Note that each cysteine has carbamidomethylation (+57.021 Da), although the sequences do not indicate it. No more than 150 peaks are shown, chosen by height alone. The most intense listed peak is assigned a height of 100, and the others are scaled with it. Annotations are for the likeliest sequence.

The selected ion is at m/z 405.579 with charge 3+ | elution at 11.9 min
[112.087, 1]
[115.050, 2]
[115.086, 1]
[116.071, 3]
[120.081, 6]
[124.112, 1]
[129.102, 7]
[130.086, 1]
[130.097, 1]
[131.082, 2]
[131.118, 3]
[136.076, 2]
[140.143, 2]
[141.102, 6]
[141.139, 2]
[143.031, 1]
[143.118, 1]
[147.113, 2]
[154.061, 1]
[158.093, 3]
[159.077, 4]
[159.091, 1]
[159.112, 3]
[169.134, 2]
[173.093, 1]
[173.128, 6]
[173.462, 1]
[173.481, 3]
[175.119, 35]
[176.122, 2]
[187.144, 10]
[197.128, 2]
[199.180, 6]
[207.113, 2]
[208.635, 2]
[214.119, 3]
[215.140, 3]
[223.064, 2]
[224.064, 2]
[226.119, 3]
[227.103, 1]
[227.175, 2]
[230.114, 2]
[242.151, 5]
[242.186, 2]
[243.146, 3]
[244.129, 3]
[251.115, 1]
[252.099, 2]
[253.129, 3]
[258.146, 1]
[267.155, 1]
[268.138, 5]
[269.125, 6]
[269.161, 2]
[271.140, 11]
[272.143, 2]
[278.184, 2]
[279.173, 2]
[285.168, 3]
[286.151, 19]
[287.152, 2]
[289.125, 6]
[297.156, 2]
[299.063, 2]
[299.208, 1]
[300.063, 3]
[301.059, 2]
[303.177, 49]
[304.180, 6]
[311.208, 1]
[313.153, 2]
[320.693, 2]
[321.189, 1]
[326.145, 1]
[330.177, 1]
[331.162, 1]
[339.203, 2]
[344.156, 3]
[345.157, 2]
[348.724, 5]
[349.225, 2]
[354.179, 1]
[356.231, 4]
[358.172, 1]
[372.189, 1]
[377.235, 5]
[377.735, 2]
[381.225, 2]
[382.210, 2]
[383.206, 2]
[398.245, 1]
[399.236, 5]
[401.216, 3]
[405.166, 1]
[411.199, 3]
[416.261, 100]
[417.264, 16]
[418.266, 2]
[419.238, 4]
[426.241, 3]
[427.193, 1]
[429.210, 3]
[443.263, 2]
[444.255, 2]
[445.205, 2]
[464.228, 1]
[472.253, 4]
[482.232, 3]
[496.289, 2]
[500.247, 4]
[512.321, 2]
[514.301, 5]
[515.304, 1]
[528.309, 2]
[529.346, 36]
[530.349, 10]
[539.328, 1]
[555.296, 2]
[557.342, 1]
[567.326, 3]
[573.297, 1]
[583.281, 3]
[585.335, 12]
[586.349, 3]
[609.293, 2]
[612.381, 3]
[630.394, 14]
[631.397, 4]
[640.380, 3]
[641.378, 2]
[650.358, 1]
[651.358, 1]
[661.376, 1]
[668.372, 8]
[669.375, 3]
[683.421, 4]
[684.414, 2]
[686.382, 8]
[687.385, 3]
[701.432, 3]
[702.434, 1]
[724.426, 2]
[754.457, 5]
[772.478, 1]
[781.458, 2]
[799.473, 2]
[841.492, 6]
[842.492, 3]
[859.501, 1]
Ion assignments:
y1: 175.12
y2: 303.18
y3: 416.26
y3^2+: 208.64
y4: 529.35
y5: 630.39
y6: 701.43
y7: 772.48
y8: 859.50
b2: 356.23
b3: 443.26
b4: 514.30
b5: 585.34
b6: 686.38
b7: 799.47
y1-NH3: 158.09
y2-H2O: 285.17
y2-NH3: 286.15
y3-NH3: 399.24
y4-NH3: 512.32
y5-H2O: 612.38
y6-H2O: 683.42
y6-NH3: 684.41
y7-H2O: 754.46
y8-H2O: 841.49
b2-NH3: 339.20
b3-NH3: 426.24
b4-H2O: 496.29
b5-H2O: 567.33
b6-H2O: 668.37
b7-H2O: 781.46
a5: 557.34
internal SA-CO: 131.08
internal SA: 159.08
internal AT: 173.09
internal TL-CO: 187.14
internal TL-H2O: 197.13
internal LI-CO: 199.18
internal TL: 215.14
internal AAT-H2O: 226.12
internal LI: 227.18
internal SAA: 230.11
internal IQ: 242.15
internal AAT: 244.13
internal K[+114.0429]S: 330.18
internal SAAT: 331.16
internal K[+114.0429]SA-H2O: 383.21
internal K[+114.0429]SA: 401.22
internal K[+114.0429]SAA: 472.25
R-NH3 immonium: 112.09
y1 isotope: 176.12
y2-NH3 isotope: 287.15
y2 isotope: 304.18
y3 isotope: 417.26
y3 2nd isotope: 418.27
b4 isotope: 515.30
y4 isotope: 530.35
y5 isotope: 631.40
b6-H2O isotope: 669.38
b6 isotope: 687.39
y6 isotope: 702.43
y8-H2O isotope: 842.49
Putative IDs:
- LK[+114.0429]SAATLIQR: 0.98
Modifications: a diglycine remnant of ubiquitin on K2 | Elemental formula: C52H95N17O16 | Explained intensity: 68% | Backbone bonds with an ion: 8 of 9 | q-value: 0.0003 | Source protein: Unconventional myosin-VIIa (Myo7a, P97479) | Protein positions: 767-776 | Neutral mass: 1213.715 Da

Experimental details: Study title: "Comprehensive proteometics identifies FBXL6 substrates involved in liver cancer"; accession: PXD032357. Organism of origin: Mus musculus. Recorded for this sample: material: liver tissue; health: hepatocellular carcinoma. Digest: trypsin. How were the spectra acquired? On Orbitrap Fusion, using HCD.